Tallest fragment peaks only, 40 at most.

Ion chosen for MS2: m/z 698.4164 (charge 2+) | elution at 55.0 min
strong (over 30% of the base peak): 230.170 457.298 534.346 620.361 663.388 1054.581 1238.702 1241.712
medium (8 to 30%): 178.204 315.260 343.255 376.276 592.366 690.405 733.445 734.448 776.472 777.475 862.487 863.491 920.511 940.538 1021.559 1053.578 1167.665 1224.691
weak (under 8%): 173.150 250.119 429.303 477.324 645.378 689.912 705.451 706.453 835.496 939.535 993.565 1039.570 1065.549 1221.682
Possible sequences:
1) (tmt)-LNYIEGTK(tmt) (99%)
Calculated monoisotopic mass: 1394.8175 Da; Mass error: +0.5 ppm; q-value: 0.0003; From protein: Cytosolic non-specific dipeptidase (Cndp2, Q9D1A2); Residues: 454-461; Order taken from the database: none
Fragment matches: tag ion (230.170); a1 (315.260); b1 (343.255); y1 (376.276); a2 (429.303); b2 (457.298); y2 (477.324); y3 (534.346); a3 (592.366); b3 (620.361); y4-18 (645.378); y4 (663.388); a4 (705.451); b4 (733.445); y5 (776.472); b5 (862.487); y6 (939.535); y7 (1053.578)

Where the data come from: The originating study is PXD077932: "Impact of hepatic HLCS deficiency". This one is from Mus musculus. Sample conditions: run type: fraction series; material: liver; genotype: Hlcs floxed; time: 24 h fasted; tmt mix: eGFP-injected control and iCre-injected Hlcs liver knockout; fraction: 8. The enzyme used for digestion was trypsin. Which instrument and fragmentation? Orbitrap Fusion Lumos and HCD.